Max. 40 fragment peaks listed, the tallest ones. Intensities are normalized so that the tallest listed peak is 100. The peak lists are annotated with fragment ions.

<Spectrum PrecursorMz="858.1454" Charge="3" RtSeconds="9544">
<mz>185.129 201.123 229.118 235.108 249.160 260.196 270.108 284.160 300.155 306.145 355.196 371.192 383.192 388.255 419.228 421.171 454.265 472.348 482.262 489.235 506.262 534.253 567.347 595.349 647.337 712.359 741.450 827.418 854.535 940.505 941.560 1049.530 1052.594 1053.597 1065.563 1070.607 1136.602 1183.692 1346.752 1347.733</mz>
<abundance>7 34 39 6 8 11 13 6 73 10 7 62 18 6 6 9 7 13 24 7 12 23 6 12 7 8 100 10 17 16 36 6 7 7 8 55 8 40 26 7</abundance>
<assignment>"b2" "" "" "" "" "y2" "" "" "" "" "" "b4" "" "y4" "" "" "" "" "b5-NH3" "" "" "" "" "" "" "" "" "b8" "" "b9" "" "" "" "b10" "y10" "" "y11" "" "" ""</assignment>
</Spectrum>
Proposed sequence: ALADKVDNLIVGGGIANTFMLAAGLK (probable, 90%)
Modified residues: none | Molecular formula: C115H194N30O34S | Monoisotopic mass: 2571.4094 Da | Mass error: +1.9 ppm | Backbone bonds with an ion: 9 of 25 | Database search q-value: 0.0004 | Protein's organism: Cupriavidus metallidurans | Measured neutral mass: 2571.414 Da | Order not shown by the fragments: A1-L2, A3-D4, K5-N8, V11-I15, N17-A22, A23-G24, L25-K26
Apparently also in the isolation window: DIAAYIESLPGDLVLK (2+, m/z 858.98): 229.118 b2; 300.155 b3; 472.348 y4; 534.253 b5; 647.337 b6; 741.450 y7; 854.535 y8; 941.560 y9; 1070.607 y10; 1183.692 y11; 1346.752 y12

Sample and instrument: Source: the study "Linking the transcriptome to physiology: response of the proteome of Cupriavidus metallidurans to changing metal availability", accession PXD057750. Species sampled: Cupriavidus metallidurans CH34. The sample: medium: Tris-buffered mineral salt medium with sodium gluconate. Enzyme: trypsin. The instrument was Orbitrap Exploris 480, and the fragmentation method was HCD.